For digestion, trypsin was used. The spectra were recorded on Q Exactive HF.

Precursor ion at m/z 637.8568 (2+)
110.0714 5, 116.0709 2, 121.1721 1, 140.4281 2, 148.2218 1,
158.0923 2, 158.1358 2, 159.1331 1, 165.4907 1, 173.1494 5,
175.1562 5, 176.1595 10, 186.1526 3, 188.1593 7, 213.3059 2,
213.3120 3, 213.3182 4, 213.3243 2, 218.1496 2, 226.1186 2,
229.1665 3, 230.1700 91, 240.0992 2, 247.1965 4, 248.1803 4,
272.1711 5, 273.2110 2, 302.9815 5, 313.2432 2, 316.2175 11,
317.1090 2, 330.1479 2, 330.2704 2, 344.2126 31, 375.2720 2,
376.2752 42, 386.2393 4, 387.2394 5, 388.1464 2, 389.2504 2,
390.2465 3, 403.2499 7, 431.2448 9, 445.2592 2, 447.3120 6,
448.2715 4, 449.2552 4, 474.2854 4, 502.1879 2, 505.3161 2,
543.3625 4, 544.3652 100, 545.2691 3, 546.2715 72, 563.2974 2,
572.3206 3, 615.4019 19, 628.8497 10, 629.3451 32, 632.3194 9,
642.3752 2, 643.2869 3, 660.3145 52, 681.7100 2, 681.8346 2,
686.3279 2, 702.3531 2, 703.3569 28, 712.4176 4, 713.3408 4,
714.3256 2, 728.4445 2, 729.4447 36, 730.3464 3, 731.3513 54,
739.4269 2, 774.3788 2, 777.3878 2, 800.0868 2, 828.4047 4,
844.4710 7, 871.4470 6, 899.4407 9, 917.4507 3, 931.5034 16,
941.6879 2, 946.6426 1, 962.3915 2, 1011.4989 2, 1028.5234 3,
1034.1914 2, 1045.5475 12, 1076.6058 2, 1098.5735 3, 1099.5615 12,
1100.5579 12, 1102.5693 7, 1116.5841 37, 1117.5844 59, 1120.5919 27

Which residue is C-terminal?
Lysine, K.

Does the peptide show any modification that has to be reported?
Affirmative: a TMT 6/10/11-plex tag on the N-terminus and a TMT 6/10/11-plex tag on K8.

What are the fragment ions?
544.3652 = y3 | 230.1700 = cleaved tag | 546.2715 = b3 | 731.3513 = b5 | 660.3145 = b4 | 376.2752 = y1 | 729.4447 = y5 | 629.3451 = precursor-NH3²⁺ | 344.2126 = b1 | 703.3569 = a5 | 615.4019 = y4 | 931.5034 = y7 | 316.2175 = a1 | 628.8497 = precursor-H2O²⁺ | 431.2448 = b2 | 899.4407 = b7 | 632.3194 = a4 | 844.4710 = y6 | 403.2499 = a2 | 447.3120 = y2 | 871.4470 = a7 | 828.4047 = b6 | 712.4176 = y5-NH3 | 713.3408 = b5-H2O | 643.2869 = b4-NH3 | 388.1464 = int SDNA | 317.1090 = int SDN | 714.3256 = b5-NH3

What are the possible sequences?
[TMT6plex]-NSDNAPAK[TMT6plex]
Estimated probability: 99%

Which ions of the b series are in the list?
b1, b2, b3, b4, b5, b6 and b7.

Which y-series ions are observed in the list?
y1, y2, y3, y4, y5, y6 and y7.